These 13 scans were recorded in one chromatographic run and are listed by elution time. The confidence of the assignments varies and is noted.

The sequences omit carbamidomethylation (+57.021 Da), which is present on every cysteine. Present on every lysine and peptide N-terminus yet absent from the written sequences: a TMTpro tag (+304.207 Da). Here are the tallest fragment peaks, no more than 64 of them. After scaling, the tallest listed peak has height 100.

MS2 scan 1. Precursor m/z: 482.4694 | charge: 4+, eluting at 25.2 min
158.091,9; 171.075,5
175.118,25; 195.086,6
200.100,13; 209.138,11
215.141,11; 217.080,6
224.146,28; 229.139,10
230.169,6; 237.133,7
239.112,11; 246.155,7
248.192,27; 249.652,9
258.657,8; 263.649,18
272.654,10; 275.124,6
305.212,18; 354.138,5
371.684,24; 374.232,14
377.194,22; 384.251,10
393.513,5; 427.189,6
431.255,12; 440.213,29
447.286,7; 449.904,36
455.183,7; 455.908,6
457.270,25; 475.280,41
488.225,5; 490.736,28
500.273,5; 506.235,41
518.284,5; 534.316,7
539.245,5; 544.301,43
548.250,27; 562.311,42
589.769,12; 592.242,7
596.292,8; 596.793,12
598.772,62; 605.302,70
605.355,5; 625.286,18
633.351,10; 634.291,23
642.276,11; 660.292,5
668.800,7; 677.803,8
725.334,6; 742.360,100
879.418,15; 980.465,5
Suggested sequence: S[+79.9663]TSATDTHHVEMAR
Assignment confidence: fairly high, 90%
Other candidates: nothing close
Formula: C69[13C]7H125N22[15N]2O30PS; Explained intensity: 67%
Peaks accounted for:
158.091 y_1-NH3
175.118 y_1
209.138 HV-CO internal
217.080 TD internal
237.133 HV internal
239.112 TH internal
246.155 y_2
275.124 HH internal
305.212 whole tag
354.138 DTH internal
371.684 y_6 2+
377.194 y_3
440.213 y_7 2+
455.183 TDTH internal
475.280 b_2-H3PO4
488.225 y_4-H2O
490.736 y_8 2+
506.235 y_4
539.245 y_9-H2O 2+
548.250 y_9 2+
562.311 b_3-H3PO4
589.769 y_10-H2O 2+
598.772 y_10 2+
605.302 y_5
625.286 y_11-H2O 2+
633.351 b_4-H3PO4
634.291 y_11 2+
642.276 b_3-H2O
660.292 b_3
668.800 y_12-H2O 2+
677.803 y_12 2+
725.334 y_6-NH3
742.360 y_6
879.418 y_7
980.465 y_8

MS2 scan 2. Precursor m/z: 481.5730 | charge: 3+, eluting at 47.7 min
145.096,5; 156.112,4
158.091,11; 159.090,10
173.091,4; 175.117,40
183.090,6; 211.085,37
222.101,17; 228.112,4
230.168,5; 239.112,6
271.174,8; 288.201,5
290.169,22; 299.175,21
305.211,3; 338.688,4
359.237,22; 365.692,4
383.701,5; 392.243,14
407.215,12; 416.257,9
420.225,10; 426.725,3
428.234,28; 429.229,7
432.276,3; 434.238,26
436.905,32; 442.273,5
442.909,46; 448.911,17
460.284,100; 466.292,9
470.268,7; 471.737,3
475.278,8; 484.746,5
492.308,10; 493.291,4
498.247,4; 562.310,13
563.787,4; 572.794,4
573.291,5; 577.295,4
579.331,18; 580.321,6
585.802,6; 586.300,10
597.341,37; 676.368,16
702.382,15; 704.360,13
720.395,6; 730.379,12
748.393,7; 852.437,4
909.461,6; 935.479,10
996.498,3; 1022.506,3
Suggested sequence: STS[+79.9663]WHTALR
Assignment confidence: high, 99%
Other candidates: nothing close
Formula: C54[13C]7H97N16[15N]2O20P; Explained intensity: 49%
Peaks accounted for:
145.096 TA-CO internal
158.091 y_1-NH3
159.090 Imm-W
173.091 TA internal
175.117 y_1
239.112 HT internal
271.174 y_2-NH3
288.201 y_2
290.169 y_5-H2O 2+
299.175 y_5 2+
305.211 whole tag
359.237 y_3
383.701 y_6-NH3 2+
392.243 b_1
426.725 y_7-H3PO4 2+
442.273 y_4-H2O
448.911 precursor-H3PO4 3+
460.284 y_4
475.278 b_2-H2O
493.291 b_2
562.310 b_3-H3PO4
579.331 y_5-H2O
580.321 y_5-NH3
597.341 y_5
748.393 b_4-H3PO4
852.437 y_7-H3PO4

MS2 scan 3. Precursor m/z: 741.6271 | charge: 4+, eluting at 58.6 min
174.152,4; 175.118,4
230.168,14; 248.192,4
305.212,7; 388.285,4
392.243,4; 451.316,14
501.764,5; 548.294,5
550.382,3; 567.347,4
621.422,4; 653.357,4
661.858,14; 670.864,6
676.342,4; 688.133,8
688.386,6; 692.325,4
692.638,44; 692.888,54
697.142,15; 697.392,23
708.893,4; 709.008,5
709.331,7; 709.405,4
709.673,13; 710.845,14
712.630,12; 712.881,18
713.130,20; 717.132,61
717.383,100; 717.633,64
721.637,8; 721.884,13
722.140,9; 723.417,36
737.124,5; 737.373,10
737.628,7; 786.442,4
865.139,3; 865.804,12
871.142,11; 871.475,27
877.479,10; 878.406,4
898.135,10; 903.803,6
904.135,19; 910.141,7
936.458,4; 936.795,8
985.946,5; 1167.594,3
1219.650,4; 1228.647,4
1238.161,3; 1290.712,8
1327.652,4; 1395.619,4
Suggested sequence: SS[+79.9663]SKSEGS[+79.9663]PSQRLENAVK
Assignment confidence: low, 40%
Other candidates: SSS[+79.9663]KSEGS[+79.9663]PSQRLENAVK (low, 40%); SSSKS[+79.9663]EGS[+79.9663]PSQRLENAVK (very low, 15%)
The fragments leave the site open.
Protein's organism: Homo sapiens
Peaks accounted for under the best match:
305.212 whole tag
392.243 b_1
451.316 y_1
548.294 b_3-H3PO4
550.382 y_2
567.347 y_7 2+
621.422 y_3
676.342 b_7 2+
710.845 b_8-H3PO4 2+
717.132 precursor-H3PO4 4+
717.383 precursor-H3PO4 4+ isotope
717.633 precursor-H3PO4 4+ 2nd isotope
723.417 y_10 2+
737.124 precursor-H2O 4+
737.373 precursor-NH3 4+
737.628 precursor-NH3 4+ isotope
786.442 y_12-H3PO4 2+

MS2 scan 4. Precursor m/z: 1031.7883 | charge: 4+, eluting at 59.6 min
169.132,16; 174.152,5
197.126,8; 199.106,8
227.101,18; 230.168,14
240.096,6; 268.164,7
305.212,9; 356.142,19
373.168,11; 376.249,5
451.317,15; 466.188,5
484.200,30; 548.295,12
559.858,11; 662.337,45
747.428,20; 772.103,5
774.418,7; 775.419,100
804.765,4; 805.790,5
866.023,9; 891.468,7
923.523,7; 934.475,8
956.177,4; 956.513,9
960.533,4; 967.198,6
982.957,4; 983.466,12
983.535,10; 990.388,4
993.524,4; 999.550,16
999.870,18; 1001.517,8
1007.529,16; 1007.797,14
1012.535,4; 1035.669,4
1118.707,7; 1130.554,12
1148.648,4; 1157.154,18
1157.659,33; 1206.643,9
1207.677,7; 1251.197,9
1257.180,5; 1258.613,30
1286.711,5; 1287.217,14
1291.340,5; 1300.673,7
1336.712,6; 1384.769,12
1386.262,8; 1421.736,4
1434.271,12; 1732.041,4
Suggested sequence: AGDNIPEEQPVASTPTTVS[+79.9663]DGENKKDK
Assignment confidence: very low, 35%
Other candidates: AGDNIPEEQPVASTPT[+79.9663]TVSDGENKKDK (very low, 25%); AGDNIPEEQPVASTPTT[+79.9663]VSDGENKKDK (very low, 20%); AGDNIPEEQPVAST[+79.9663]PTTVSDGENKKDK (very low, 15%)
The fragments leave the site open.
Protein's organism: Homo sapiens
Peaks accounted for under the best match:
268.164 PVA internal
305.212 whole tag
356.142 PEE internal
376.249 b_1
451.317 y_1
484.200 PEEQ internal
548.295 b_3
662.337 b_4
747.428 a_5
775.419 b_5
866.023 y_7 2+
956.177 y_18 3+
956.513 y_18 3+ isotope
1001.517 b_7
1130.554 b_8
1157.154 y_13-H3PO4 2+
1157.659 y_13-H3PO4 2+ isotope
1207.677 y_14-H3PO4 2+
1251.197 y_15-H3PO4 2+
1258.613 b_9
1286.711 y_16-H3PO4 2+
1287.217 y_16-H3PO4 2+ isotope
1384.769 y_18-H3PO4 2+

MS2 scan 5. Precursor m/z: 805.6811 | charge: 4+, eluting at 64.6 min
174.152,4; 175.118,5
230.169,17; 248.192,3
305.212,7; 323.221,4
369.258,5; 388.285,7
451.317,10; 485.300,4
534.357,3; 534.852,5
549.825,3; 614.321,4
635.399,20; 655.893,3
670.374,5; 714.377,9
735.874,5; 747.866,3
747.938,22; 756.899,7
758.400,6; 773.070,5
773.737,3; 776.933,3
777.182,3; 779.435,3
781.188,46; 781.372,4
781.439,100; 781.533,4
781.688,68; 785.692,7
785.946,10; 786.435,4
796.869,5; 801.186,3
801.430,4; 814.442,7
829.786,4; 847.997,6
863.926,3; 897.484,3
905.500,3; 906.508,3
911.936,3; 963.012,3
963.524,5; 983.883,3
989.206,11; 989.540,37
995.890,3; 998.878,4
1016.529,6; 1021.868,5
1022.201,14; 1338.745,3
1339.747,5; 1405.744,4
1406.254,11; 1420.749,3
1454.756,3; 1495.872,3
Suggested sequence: KYS[+79.9663]EVDDSLPSGGEKPSK
Assignment confidence: high, 99%
Other candidates: nothing close
Formula: C114[13C]28H232N25[15N]8O47P; Explained intensity: 57%; Protein's organism: Homo sapiens
Peaks accounted for:
305.212 whole tag
369.258 b_1 2+
451.317 y_1
485.300 b_3-H3PO4 2+
534.357 y_4 2+
549.825 b_4-H3PO4 2+
635.399 y_3
655.893 y_7 2+
714.377 b_7-H3PO4 2+
747.938 y_9 2+
781.188 precursor-H3PO4 4+
781.439 precursor-H3PO4 4+ isotope
781.688 precursor-H3PO4 4+ 2nd isotope
801.186 precursor-H2O 4+
801.430 precursor-NH3 4+
814.442 b_9-H3PO4 2+
847.997 y_11 2+
905.500 y_12 2+
911.936 b_10 2+
963.012 y_13 2+
963.524 b_13-H3PO4 2+

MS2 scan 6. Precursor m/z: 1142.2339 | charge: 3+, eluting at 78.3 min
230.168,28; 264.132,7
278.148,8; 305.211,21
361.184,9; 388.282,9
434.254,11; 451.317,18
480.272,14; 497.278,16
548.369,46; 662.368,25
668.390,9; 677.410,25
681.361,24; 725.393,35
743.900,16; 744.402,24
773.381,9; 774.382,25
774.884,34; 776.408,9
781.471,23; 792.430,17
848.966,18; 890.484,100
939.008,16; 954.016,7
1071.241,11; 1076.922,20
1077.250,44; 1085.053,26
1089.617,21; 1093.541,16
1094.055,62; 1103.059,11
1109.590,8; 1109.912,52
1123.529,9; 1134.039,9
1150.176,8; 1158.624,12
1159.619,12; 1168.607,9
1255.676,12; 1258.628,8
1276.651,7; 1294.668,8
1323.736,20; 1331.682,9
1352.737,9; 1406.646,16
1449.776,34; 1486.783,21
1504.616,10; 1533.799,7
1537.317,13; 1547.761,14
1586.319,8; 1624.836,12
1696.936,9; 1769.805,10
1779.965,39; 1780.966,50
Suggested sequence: EVQDKDYPLT[+79.9663]PPPS[+79.9663]PTVDEPK
Assignment confidence: high, 98%
Other candidates: nothing close
Formula: C129[13C]21H239N27[15N]6O52P2; Explained intensity: 56%
Peaks accounted for:
305.211 whole tag
434.254 b_1
451.317 y_1
548.369 y_2
662.368 b_6 2+
677.410 y_3
725.393 y_11-H3PO4 2+
743.900 b_7 2+
744.402 b_7 2+ isotope
774.382 y_11 2+
774.884 y_11 2+ isotope
776.408 b_4
792.430 y_4
848.966 b_9 2+
890.484 b_10-H3PO4 2+
939.008 b_11-H3PO4 2+
1085.053 b_13 2+
1158.624 y_8-H3PO4
1159.619 y_8-H3PO4 isotope
1255.676 y_9-H3PO4
1323.736 b_6
1352.737 y_10-H3PO4
1449.776 y_11-H3PO4
1486.783 b_7
1547.761 y_11
1696.936 b_9
1779.965 b_10-H3PO4
1780.966 b_10-H3PO4 isotope

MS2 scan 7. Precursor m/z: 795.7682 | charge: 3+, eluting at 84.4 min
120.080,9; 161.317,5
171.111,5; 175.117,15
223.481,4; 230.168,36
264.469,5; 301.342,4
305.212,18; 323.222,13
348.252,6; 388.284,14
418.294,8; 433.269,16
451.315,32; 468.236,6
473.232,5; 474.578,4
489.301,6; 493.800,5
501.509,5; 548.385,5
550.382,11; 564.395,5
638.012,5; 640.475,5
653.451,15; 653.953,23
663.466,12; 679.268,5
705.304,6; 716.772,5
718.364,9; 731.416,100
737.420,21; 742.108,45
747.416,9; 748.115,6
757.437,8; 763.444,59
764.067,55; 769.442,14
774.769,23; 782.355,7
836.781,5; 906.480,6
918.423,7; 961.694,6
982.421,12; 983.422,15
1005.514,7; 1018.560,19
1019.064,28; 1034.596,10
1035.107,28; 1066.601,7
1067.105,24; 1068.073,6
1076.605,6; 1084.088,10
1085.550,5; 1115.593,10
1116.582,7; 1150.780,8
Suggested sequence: QSM[+15.9949]DMS[+79.9663]PIKIVK
Assignment confidence: fairly high, 85%
Other candidates: other (very low, 15%)
Formula: C83[13C]21H181N18[15N]6O31PS2; Explained intensity: 18%
Peaks accounted for:
305.212 whole tag
433.269 b_1
451.315 y_1
548.385 y_4 2+
550.382 y_2
653.451 y_6 2+
653.953 y_6 2+ isotope
663.466 y_3
718.364 b_4-CH4SO
782.355 b_4
982.421 b_6-H3PO4

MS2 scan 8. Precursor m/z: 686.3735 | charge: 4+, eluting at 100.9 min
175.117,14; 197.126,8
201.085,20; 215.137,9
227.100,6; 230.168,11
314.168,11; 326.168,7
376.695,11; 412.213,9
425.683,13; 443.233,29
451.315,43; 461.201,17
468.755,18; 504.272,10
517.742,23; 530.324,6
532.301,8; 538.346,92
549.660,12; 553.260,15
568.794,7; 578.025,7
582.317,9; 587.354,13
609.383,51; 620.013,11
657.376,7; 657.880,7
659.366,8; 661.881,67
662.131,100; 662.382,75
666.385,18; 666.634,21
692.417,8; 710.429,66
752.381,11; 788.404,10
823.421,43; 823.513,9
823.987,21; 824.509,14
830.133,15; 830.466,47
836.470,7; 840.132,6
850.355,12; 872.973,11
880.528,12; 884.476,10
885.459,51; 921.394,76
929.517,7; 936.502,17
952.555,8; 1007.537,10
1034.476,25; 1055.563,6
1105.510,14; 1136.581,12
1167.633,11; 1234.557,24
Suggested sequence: KAS[+79.9663]SRLENLGIPEEELLR
Assignment confidence: medium, 65%
Other candidates: KASS[+79.9663]RLENLGIPEEELLR (very low, 30%)
The fragments leave the site open.
Protein's organism: Homo sapiens
Peaks accounted for under the best match:
175.117 y_1
443.233 y_7 2+
530.324 y_4
582.317 b_10 3+
620.013 b_11 3+
657.376 b_6-H2O 2+
657.880 b_6-H2O 2+ isotope
659.366 y_5
661.881 precursor-H3PO4 4+
662.131 precursor-H3PO4 4+ isotope
662.382 precursor-H3PO4 4+ 2nd isotope
666.385 b_6 2+
788.404 y_6
823.987 b_10-H3PO4 2+
872.973 b_10 2+
880.528 b_11-H3PO4 2+
884.476 y_15 2+
885.459 y_7
929.517 b_11 2+
1055.563 y_9

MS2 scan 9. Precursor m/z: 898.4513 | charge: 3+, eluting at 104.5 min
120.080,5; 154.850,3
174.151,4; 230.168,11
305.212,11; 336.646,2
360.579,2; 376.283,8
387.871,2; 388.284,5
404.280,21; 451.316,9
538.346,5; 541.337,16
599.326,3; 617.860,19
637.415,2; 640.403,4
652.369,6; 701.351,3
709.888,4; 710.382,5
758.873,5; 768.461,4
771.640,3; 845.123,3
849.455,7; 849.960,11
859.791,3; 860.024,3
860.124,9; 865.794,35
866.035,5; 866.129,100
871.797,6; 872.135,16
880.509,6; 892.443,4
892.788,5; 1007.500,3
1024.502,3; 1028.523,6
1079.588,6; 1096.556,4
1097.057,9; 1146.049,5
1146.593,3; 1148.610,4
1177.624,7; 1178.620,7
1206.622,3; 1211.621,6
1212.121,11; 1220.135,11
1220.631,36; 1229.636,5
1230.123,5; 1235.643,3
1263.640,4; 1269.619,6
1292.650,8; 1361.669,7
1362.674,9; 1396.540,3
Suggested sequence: VHVQFFDDS[+79.9663]PTRGWVSK
Assignment confidence: high, 99%
Other candidates: nothing close
Formula: C108[13C]14H184N27[15N]4O35P; Explained intensity: 59%; Protein's organism: Homo sapiens
Peaks accounted for:
120.080 Imm-F
305.212 whole tag
376.283 a_1
404.280 b_1
451.316 y_1
538.346 y_2
541.337 b_2
617.860 y_8 2+
637.415 y_3
640.403 b_3
652.369 y_9-H3PO4 2+
701.351 y_9 2+
709.888 y_10-H3PO4 2+
758.873 y_10 2+
768.461 b_4
865.794 precursor-H3PO4 3+
866.129 precursor-H3PO4 3+ isotope
880.509 y_5
892.443 precursor-H2O 3+
892.788 precursor-NH3 3+
1096.556 y_16-H3PO4 2+
1097.057 y_16-H3PO4 2+ isotope
1177.624 b_7
1178.620 b_7 isotope
1292.650 b_8
1361.669 b_9-H3PO4
1362.674 b_9-H3PO4 isotope

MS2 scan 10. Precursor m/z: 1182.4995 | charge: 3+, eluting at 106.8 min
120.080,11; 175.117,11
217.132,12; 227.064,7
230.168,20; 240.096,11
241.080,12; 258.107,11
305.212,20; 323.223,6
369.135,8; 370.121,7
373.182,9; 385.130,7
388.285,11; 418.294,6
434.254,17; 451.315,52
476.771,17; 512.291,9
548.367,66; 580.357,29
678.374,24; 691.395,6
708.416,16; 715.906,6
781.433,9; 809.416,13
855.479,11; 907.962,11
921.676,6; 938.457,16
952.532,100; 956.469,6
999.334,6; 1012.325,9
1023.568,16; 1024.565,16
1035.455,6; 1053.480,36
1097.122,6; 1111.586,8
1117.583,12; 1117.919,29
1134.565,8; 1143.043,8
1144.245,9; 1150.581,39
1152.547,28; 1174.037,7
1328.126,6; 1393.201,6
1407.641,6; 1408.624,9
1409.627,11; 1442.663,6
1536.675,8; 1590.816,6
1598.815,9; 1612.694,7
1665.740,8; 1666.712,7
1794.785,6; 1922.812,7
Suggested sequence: EMLMEDVGS[+79.9663]EEEQEEEDEAPFQEK
Assignment confidence: high, 99%
Other candidates: nothing close
Formula: C133[13C]14H228N29[15N]4O61PS2; Explained intensity: 53%
Peaks accounted for:
120.080 Imm-F
240.096 EQ-H2O internal
258.107 EQ internal
305.212 whole tag
373.182 PFQ internal
434.254 b_1
451.315 y_1
476.771 y_5 2+
512.291 y_6 2+
580.357 y_2
678.374 b_3
691.395 y_3-NH3
708.416 y_3
809.416 b_4
855.479 y_4
938.457 b_5
952.532 y_5
1023.568 y_6
1024.565 y_6 isotope
1053.480 b_6
1152.547 b_7
1407.641 b_10-H3PO4
1536.675 b_11-H3PO4
1922.812 b_14-H3PO4

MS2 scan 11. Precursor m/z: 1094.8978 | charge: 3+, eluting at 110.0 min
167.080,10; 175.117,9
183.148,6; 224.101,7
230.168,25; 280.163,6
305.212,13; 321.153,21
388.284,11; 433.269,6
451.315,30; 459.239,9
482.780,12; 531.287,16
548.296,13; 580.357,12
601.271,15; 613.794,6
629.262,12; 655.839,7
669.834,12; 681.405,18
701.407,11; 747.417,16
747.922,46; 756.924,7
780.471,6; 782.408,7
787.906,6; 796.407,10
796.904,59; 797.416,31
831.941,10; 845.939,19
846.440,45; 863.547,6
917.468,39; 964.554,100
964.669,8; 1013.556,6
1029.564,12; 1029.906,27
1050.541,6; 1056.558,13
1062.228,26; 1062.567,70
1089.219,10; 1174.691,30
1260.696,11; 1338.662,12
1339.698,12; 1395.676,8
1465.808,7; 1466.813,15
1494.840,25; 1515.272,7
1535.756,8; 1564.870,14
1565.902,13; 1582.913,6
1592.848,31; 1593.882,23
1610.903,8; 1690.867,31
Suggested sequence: QDSRGS[+79.9663]PLLGPVVPGPS[+79.9663]PIPSVTEK
Assignment confidence: fairly high, 85%
Other candidates: QDS[+79.9663]RGSPLLGPVVPGPS[+79.9663]PIPSVTEK (very low, 10%)
The fragments leave the site open.
Formula: C127[13C]14H236N32[15N]4O48P2; Explained intensity: 62%; Protein's organism: Homo sapiens
Peaks accounted for under the best match:
305.212 whole tag
433.269 b_1
451.315 y_1
459.239 b_6-H3PO4 2+
482.780 y_6 2+
548.296 b_2
580.357 y_2
629.262 PGPS[+79.9663]PI internal
669.834 b_9 2+
681.405 y_3
747.417 b_12-H3PO4 2+
747.922 y_12-H3PO4 2+
780.471 y_4
796.407 b_12 2+
796.904 y_12 2+
845.939 b_13 2+
846.440 y_13 2+
917.468 b_6-H3PO4
964.554 y_6
1029.564 y_17 2+
1062.228 precursor-H3PO4 3+
1062.567 precursor-H3PO4 3+ isotope
1089.219 precursor-NH3 3+
1174.691 y_8
1338.662 b_9
1395.676 b_10
1494.840 y_12-H3PO4
1690.867 b_13

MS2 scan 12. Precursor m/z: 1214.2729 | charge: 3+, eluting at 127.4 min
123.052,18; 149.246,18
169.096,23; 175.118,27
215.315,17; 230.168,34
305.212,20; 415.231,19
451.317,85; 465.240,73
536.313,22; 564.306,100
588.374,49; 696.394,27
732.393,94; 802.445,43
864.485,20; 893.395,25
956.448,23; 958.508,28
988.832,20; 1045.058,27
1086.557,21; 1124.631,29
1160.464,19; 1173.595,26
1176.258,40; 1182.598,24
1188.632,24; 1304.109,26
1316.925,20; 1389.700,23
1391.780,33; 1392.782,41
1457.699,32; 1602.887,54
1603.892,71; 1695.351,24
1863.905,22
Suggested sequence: CVPAPGAGASGGTS[+79.9663]PSATQPNPAVFIFEHK
Assignment confidence: low, 40%
Other candidates: CVPAPGAGAS[+79.9663]GGTSPSATQPNPAVFIFEHK (very low, 20%); CVPAPGAGASGGTSPS[+79.9663]ATQPNPAVFIFEHK (very low, 20%); CVPAPGAGASGGTSPSAT[+79.9663]QPNPAVFIFEHK (very low, 5%); other (very low, 15%)
The fragments leave the site open.
Protein's organism: Homo sapiens
Peaks accounted for under the best match:
169.096 PA internal
305.212 whole tag
415.231 PAVF internal
451.317 y_1
465.240 b_1
536.313 a_2
564.306 b_2
588.374 y_2
696.394 y_9 2+
732.393 b_4
864.485 y_4
1124.631 y_6
1391.780 y_9
1392.782 y_9 isotope
1602.887 y_11
1603.892 y_11 isotope

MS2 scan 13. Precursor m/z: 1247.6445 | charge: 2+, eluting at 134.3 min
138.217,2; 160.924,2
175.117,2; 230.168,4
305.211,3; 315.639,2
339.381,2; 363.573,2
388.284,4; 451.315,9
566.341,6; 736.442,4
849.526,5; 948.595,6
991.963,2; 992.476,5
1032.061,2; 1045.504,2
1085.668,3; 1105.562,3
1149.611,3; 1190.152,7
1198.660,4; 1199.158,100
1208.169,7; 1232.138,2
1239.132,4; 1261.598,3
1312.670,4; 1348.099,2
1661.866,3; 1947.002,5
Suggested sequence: SLS[+79.9663]TSGESLYHVLGLDK
Assignment confidence: very low, 20%
Other candidates: S[+79.9663]LSTSGESLYHVLGLDK (very low, 20%); SLSTS[+79.9663]GESLYHVLGLDK (very low, 15%); SLSTSGES[+79.9663]LYHVLGLDK (very low, 15%); other (very low, 30%)
The fragments leave the site open.
Peaks accounted for under the best match:
305.211 whole tag
451.315 y_1
566.341 y_2
736.442 y_4
849.526 y_5
948.595 y_6
1198.660 precursor-H3PO4 2+
1239.132 precursor-NH3 2+

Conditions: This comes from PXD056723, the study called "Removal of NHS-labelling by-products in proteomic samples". Species listed for the study: Homo sapiens and Bos taurus. The study develops a post-labelling treatment to reverse over-labelling of serine, threonine and tyrosine residues by NHS-ester isobaric (TMT) reagents, aiming to improve identification and quantitation. A BSA/casein digest was treated with methanol, ammonium hydroxide, hydroxylamine or methylamine, and TMTpro-labelled Expi293 human cell peptides were quenched with Tris, hydroxylamine or methylamine, then pooled and phospho-enriched to test compatibility with phosphopeptides. Sample conditions: strain: Expi293; material: cell line tryptic peptides; treatment: pooled quench conditions; extract: phosphopeptide enriched (Zr IMAC); pooled channels: Tris, hydroxylamine, methylamine quench. The protein sample was treated with trypsin for digestion. The measurements used Orbitrap Ascend as the mass spectrometer and HCD for fragmentation.